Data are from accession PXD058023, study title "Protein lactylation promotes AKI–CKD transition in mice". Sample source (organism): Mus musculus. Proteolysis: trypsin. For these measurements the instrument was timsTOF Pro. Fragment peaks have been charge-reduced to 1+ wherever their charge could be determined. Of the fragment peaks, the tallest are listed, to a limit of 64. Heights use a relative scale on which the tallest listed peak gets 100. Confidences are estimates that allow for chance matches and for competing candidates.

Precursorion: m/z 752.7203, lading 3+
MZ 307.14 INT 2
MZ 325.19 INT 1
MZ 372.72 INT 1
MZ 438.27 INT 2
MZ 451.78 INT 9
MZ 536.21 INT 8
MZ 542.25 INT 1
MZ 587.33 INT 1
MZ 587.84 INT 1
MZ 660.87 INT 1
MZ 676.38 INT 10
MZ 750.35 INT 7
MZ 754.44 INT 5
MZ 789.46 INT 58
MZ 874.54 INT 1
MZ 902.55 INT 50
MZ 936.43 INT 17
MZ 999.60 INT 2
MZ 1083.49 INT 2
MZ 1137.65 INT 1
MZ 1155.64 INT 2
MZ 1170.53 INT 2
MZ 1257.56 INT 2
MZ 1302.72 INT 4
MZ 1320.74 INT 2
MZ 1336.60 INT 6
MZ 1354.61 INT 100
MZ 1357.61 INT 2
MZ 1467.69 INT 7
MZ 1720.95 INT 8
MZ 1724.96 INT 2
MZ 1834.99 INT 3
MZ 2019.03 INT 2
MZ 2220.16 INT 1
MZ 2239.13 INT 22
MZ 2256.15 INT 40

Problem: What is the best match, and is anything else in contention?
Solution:
- THLPVQLLPSSFWK(+86.04)NDC(+57.02)K, probability 90%

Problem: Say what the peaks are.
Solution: 1354.61 is y10+, 789.46 is b7+, 902.55 is b8+, 2256.15 is precursor+, 936.43 is y6+, 676.38 is b6+, 451.78 is b8++, 536.21 is y4+, 1720.95 is b14+, 1467.69 is y11+, 750.35 is y5+, 1336.60 is y10-H2O+, 1302.72 is b12-H2O+, 1834.99 is b15+, 1257.56 is y9+, 999.60 is b9+, 438.27 is internal-LPVQ, 1170.53 is y8+, 307.14 is y2+, 1083.49 is y7+, 1320.74 is b12+, 587.33 is b11++, 542.25 is y7++, 660.87 is b12++, 325.19 is internal-PVQ